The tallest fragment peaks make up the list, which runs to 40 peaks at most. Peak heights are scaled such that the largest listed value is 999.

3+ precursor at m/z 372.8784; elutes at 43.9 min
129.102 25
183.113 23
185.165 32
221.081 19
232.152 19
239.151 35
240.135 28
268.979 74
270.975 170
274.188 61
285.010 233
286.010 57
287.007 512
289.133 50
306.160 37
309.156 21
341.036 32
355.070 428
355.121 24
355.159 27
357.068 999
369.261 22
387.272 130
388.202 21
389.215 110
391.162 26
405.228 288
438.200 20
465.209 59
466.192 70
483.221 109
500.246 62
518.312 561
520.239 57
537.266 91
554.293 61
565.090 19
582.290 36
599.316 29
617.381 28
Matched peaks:
y2+ +RM 306.160
y3+ +V 405.228
y4+ +I 518.312
y5+ +V 617.381
b4+ 500.246
b5+ +V 599.316
y2-NH3+ 289.133
y3-NH3+ 388.202
b2-H2O+ 240.135
b3-NH3+ 355.159
b4-NH3+ 483.221
b5-NH3+ 582.290
int. IVR 369.261
Candidate: KENQVIVRM (0.99)
Chemical formula: C47H85N15O14S | Matched intensity: 28% | Bonds covered: 4 of 8 | Protein: Epithelial splicing regulatory protein 1 (ESRP1, Q6NXG1) | Position in protein: 322-330

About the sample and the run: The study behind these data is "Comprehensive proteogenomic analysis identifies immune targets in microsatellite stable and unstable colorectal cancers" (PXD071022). Biological source: Homo sapiens. Sample details: material: primary tumor tissue (sigmoid colon); clinical group: colon adenocarcinoma; extract: HLA class I peptides (W6/32 immunoprecipitation). A protease was not used on the sample before the peptides were measured. Source instrument: Orbitrap Ascend.